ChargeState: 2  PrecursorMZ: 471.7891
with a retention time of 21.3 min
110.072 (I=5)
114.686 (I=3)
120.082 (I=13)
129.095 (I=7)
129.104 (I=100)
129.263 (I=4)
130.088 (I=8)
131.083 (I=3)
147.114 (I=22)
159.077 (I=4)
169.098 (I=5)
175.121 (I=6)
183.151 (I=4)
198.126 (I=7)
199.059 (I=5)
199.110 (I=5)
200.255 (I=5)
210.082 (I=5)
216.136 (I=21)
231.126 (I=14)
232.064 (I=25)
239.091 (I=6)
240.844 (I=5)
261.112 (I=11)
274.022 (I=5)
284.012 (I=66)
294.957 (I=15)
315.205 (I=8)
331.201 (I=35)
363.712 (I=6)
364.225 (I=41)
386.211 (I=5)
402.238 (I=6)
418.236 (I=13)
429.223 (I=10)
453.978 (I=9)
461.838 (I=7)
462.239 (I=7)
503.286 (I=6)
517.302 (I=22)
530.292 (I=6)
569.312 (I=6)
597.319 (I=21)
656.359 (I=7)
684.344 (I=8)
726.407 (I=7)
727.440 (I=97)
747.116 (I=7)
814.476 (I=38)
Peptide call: KSPLVSPSK, 99%
Modified residues: none
Elemental formula: C42H75N11O13
Calculated monoisotopic mass: 941.5546 Da
Share of listed intensity explained: 54%
Measured neutral mass: 941.564 Da
Marked peaks:
129.104  y1-H2O
130.088  y1-NH3
147.114  y1
198.126  b2-H2O
199.110  b2-NH3
216.136  b2
331.201  y3
364.225  y7++
418.236  y4
517.302  y5
727.440  y7
814.476  y8

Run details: Sample species: Homo sapiens. Fragmentation = HCD.